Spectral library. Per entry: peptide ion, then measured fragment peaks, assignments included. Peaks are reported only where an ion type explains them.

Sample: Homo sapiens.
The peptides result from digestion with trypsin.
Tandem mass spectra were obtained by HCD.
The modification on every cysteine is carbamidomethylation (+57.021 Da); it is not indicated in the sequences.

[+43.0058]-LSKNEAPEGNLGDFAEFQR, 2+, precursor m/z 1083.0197
175.119 5 y1
227.104 3 internal PE
244.092 4 internal NE
286.147 2 y2-NH3
303.176 4 y2
315.129 12 internal NEA
354.213 4 b3-H2O
398.166 2 internal PEGN
450.244 14 y3
579.289 10 y4
598.283 3 b5-NH3
650.328 4 y5
669.322 10 b6-NH3
683.305 3 y12-NH3(2+)
686.335 3 b6
740.345 5 y13(2+)
797.392 20 y6
912.414 9 y7
969.441 16 y8
1074.519 3 precursor-NH3(2+)
1179.558 3 b11-NH3
1253.588 17 b12
1382.638 5 y12
1462.663 4 y13-NH3
1479.684 100 y13
1550.706 17 y14
1793.826 9 y16
Probability correct: 0.99

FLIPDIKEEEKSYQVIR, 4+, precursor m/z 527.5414
120.080 100 imm. F
136.075 12 imm. Y
175.119 28 y1
185.092 10 internal PD-CO
199.180 24 internal LI-CO
213.087 55 internal PD
227.175 6 internal LI
233.164 89 a2
242.186 10 internal IK
261.159 45 b2
288.203 13 y2
326.170 17 internal IPD
387.271 15 y3
447.265 7 y7(2+)
470.254 9 y11(3+)
502.782 8 y8-H2O(2+)
507.950 9 y12(3+)
515.328 25 y4
567.304 6 y9-H2O(2+)
578.640 32 y14(3+)
640.826 17 y10(2+)
678.392 25 y5
704.874 32 y11(2+)
761.415 26 y12(2+)
765.424 53 y6
893.519 15 y7
Probability correct: 0.99